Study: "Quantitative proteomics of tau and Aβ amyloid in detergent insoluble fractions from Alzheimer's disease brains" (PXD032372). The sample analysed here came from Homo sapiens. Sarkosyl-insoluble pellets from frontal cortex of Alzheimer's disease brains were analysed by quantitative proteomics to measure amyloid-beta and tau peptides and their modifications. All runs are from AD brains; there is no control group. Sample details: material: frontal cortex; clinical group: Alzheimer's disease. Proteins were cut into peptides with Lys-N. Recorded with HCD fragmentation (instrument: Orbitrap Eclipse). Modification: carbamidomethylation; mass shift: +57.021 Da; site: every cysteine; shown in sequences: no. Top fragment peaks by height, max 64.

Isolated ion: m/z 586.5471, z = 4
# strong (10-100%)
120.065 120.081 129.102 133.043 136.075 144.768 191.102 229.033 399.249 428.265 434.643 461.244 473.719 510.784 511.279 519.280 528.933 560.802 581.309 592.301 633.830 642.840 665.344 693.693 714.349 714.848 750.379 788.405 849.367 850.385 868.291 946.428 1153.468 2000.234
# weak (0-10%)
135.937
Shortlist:
#1 KGQPREPQVYTLPPSREEMT (prob. 0.90)
PTMs: none
Calculated mass: 2342.1689 Da
Explained intensity: 33%
Bonds covered: 6 of 19
Neutral mass: 2342.159 Da
Order not shown by the fragments: K1-Q8, Y10-T11, P14-M19
Fragment annotation: y7 849.367 | y8 946.428 | imm(Y) 136.075 | b11^2 642.840 | y8^2 473.719 | b9^2 510.784 | b11-18^2 633.830 | y1 120.065 | b8^2 461.244